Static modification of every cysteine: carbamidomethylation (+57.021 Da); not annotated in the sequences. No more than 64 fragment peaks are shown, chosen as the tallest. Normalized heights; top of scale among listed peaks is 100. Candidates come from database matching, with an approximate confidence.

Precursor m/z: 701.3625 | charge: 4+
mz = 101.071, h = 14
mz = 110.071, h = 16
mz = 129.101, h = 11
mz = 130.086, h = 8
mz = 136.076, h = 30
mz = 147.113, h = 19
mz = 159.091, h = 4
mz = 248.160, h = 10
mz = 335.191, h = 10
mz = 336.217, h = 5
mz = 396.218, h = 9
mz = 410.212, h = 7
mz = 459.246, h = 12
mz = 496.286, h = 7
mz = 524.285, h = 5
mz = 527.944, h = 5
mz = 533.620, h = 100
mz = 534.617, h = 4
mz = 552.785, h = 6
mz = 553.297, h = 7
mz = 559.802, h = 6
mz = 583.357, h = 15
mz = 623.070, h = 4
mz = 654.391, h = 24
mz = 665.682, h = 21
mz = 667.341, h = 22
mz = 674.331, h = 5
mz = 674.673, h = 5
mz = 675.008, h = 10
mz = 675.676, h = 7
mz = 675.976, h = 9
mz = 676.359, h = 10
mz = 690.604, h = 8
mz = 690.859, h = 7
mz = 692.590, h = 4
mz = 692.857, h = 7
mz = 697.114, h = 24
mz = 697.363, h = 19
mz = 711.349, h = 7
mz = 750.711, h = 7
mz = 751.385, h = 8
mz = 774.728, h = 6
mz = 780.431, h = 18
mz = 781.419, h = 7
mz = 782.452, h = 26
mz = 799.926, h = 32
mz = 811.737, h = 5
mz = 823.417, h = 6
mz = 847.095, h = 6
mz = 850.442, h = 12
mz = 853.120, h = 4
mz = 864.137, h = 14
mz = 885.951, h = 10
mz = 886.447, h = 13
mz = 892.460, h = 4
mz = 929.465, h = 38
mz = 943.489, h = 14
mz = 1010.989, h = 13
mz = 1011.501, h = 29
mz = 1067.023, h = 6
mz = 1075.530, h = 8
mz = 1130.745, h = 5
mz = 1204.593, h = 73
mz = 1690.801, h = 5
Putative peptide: (+42.01)-TRIGLAQYSGDPRIEWHLNAFSTK (confidence 99%)
Modifications: acetylation on the N-terminus | Monoisotopic mass: 2801.4249 Da | Matched intensity: 74% | Residues the ladder does not order: T1-L5, G10-D11, P12-I14, A20-F21
Marked peaks: immonium Q = 101.071, immonium H = 110.071, y1-18 = 129.101, y1-17 = 130.086, immonium Y = 136.076, y1 = 147.113, immonium W = 159.091, y2 = 248.160, y3 = 335.191, b3-17 = 396.218, y8(2+) = 459.246, internal PRIE = 496.286, b14(3+) = 524.285, y13(3+) = 533.620, y5 = 553.297, b5 = 583.357, b6 = 654.391, y6 = 667.341, y17(3+) = 674.331, b17(3+) = 675.008, precursor-17(4+) = 697.114, precursor-17(4+) isotope = 697.363, b19(3+) = 750.711, y7 = 780.431, b7 = 782.452, y13(2+) = 799.926, b21(3+) = 823.417, b15(2+) = 850.442, y15(2+) = 885.951, y15(2+) isotope = 886.447, y16(2+) = 929.465, b16(2+) = 943.489, y17(2+) = 1010.989, b11 = 1204.593

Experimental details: The analysed material came from Homo sapiens. Proteolysis: trypsin. Fragmentation mode: HCD.